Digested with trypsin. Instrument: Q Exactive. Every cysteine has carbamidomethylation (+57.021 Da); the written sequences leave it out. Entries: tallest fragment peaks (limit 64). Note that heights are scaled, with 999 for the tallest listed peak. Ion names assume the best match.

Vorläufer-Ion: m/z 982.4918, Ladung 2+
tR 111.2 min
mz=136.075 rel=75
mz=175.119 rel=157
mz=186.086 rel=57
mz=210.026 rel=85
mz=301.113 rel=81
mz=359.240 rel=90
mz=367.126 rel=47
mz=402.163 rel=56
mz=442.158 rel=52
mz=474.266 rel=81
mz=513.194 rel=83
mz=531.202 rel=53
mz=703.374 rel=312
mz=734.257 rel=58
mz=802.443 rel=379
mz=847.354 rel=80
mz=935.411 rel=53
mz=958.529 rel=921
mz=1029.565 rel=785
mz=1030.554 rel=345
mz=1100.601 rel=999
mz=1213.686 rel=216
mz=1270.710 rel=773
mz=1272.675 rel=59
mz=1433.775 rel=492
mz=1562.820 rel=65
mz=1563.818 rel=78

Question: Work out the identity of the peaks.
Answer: 136.075: imm Y, 175.119: y1, 186.086: b2, 301.113: b3, 359.240: y3, 402.163: b4, 474.266: y4, 513.194: b5-H2O, 531.202: b5, 703.374: y6, 734.257: b7-NH3, 802.443: y7, 847.354: b8-NH3, 935.411: b9, 958.529: y9, 1029.565: y10, 1100.601: y11, 1213.686: y12, 1270.710: y13, 1433.775: y14, 1562.820: y15, 1563.818: y15 M+1

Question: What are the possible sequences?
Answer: {"ANDTEYGLAAGVVTQDLAR": 0.99}

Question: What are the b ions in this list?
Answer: b2, b3, b4, b5 and b9.